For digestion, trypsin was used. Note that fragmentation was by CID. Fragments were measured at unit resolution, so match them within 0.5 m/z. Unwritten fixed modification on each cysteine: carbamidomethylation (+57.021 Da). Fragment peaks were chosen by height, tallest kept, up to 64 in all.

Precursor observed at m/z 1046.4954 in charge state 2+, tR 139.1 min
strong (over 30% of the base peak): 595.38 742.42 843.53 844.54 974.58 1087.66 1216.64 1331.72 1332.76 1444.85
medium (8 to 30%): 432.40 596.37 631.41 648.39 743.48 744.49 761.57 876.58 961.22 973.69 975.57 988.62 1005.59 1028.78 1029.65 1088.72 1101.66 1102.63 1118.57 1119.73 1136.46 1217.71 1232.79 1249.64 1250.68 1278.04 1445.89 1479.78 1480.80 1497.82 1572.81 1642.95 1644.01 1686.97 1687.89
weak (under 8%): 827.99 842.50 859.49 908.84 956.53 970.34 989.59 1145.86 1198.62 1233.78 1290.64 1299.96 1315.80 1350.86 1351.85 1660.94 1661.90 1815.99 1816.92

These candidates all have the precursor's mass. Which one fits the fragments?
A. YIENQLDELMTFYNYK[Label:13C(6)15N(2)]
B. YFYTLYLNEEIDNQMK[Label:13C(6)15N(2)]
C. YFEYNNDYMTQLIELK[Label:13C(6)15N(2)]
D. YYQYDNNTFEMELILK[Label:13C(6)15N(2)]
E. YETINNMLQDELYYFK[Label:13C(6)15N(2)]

The answer is A. How many b and y ions does each candidate match? 22 for A, 0 for B, 1 for C, 1 for D and 1 for E.

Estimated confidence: high, 99%
Labelled peaks: 432.40 y3, 595.38 y4, 596.37 y4 iso1, 631.41 b5-NH3, 648.39 b5, 742.42 y5, 761.57 b6, 843.53 y6, 844.54 y6 iso1, 859.49 b7-NH3, 876.58 b7, 908.84 y14^2, 956.53 y7-H2O, 974.58 y7, 975.57 y7 iso1, 988.62 b8-NH3, 989.59 b8-NH3 iso1, 1005.59 b8, 1087.66 y8, 1088.72 y8 iso1, 1101.66 b9-NH3, 1102.63 b9-NH3 iso1, 1118.57 b9, 1119.73 b9 iso1, 1198.62 y9-H2O, 1216.64 y9, 1217.71 y9 iso1, 1249.64 b10, 1250.68 b10 iso1, 1331.72 y10, 1332.76 y10 iso1, 1350.86 b11, 1351.85 b11 iso1, 1444.85 y11, 1445.89 y11 iso1, 1479.78 b12-H2O, 1480.80 b12-NH3, 1497.82 b12, 1572.81 y12, 1642.95 b13-H2O, 1644.01 b13-H2O iso1, 1660.94 b13, 1661.90 b13 iso1, 1686.97 y13, 1687.89 y13 iso1, 1815.99 y14, 1816.92 y14 iso1